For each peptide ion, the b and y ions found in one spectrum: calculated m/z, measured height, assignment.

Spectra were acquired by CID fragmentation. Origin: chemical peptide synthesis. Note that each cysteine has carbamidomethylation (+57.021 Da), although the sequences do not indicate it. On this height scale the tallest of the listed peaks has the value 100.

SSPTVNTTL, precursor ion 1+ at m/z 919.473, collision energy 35
272.124	1	b3
334.197	1	y3
373.172	1	b4
448.240	6	y4
472.240	10	b5
547.309	5	y5
586.283	9	b6
648.356	1	y6
687.331	14	b7
745.409	100	y7
788.378	23	b8
832.441	1	y8

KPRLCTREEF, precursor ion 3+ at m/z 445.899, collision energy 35
166.086	1	y1
226.155	1	b2
248.174	1	b4++
295.129	1	y2
328.189	1	b5++
341.164	1	y5++
378.713	1	b6++
382.256	1	b3
424.171	1	y3
477.721	1	y7++
495.340	1	b4
555.772	1	y8++
580.273	1	y4
585.806	1	b9++
604.298	100	y9++
655.371	1	b5
681.320	1	y5
756.419	1	b6
841.351	1	y6
954.435	1	y7

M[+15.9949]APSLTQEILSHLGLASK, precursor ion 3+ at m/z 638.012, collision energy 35
219.080	15	b2
234.145	3	y2
305.182	1	y3
316.133	1	b3
363.219	1	y7++
403.165	1	b4
418.266	1	y4
463.277	2	y9++
475.287	4	y5
516.249	2	b5
519.819	3	y10++
584.340	2	y11++
588.372	3	y6
617.296	100	b6
648.370	1	y12++
698.893	5	y13++
719.374	1	b13++
725.430	2	y7
745.355	1	b7
755.435	3	y14++
804.427	2	b15++
812.462	5	y8
874.398	2	b8
882.996	4	y17++
883.461	9	b17++
925.547	2	y9
987.482	1	b9
1038.631	1	y10
1100.566	1	b10
1167.673	1	y11
1295.732	1	y12

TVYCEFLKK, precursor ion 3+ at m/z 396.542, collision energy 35
138.108	1	y2++
147.113	1	y1
194.650	1	y3++
201.123	7	b2
268.184	1	y4++
275.208	1	y2
332.705	1	y5++
364.187	1	b3
388.292	1	y3
412.720	1	y6++
494.252	100	y7++
521.257	1	b8++
524.217	1	b4
535.360	1	y4
543.786	3	y8++
653.260	1	b5
664.403	1	y5
800.328	1	b6
824.433	1	y6
913.412	1	b7

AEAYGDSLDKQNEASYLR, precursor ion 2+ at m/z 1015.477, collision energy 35
288.203	1	y2
435.187	2	b4
451.266	7	y3
492.209	1	b5
538.298	15	y4
554.791	4	y9++
607.236	9	b6
609.336	32	y5
612.304	2	y10++
668.846	3	y11++
694.268	4	b7
711.313	1	b13++
712.362	33	y12++
738.378	13	y6
769.876	8	y13++
790.347	3	b15++
798.387	26	y14++
807.352	4	b8
852.421	43	y7
871.879	4	b16++
879.918	41	y15++
915.437	100	y16++
922.379	16	b9
928.421	1	b17++
980.480	53	y8
1050.474	4	b10
1108.575	79	y9
1178.532	11	b11
1223.601	47	y10
1292.575	5	b12
1336.686	15	y11
1421.618	11	b13
1423.718	47	y12
1492.655	4	b14
1538.745	6	y13
1579.687	4	b15
1595.766	17	y14
1742.750	2	b16
1758.829	2	y15
1829.866	1	y16
1855.834	3	b17

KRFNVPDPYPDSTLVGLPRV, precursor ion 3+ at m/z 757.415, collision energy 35
274.187	3	y2
285.203	2	b2
323.195	2	b5++
371.240	20	y3
377.253	1	y7++
429.235	39	b7++
432.272	5	b3
471.293	1	y9++
477.761	3	b8++
484.324	16	y4
541.346	66	y5
546.315	15	b4
559.293	49	b9++
577.332	61	y11++
607.819	7	b10++
640.414	99	y6
645.383	26	b5
665.333	46	b11++
707.390	95	y13++
742.436	28	b6
753.498	2	y7
759.373	1	b13++
764.904	6	y14++
813.430	24	y15++
815.915	42	b14++
854.546	13	y8
857.463	100	b7
865.449	53	b15++
893.960	14	b16++
941.578	27	y9
950.502	26	b17++
954.516	5	b8
993.520	4	y18++
999.028	7	b18++
1056.605	9	y10
1071.571	13	y19++
1077.079	9	b19++
1117.579	44	b9
1153.658	69	y11
1214.632	2	b10
1413.774	12	y13
1416.691	1	b12
1528.801	1	y14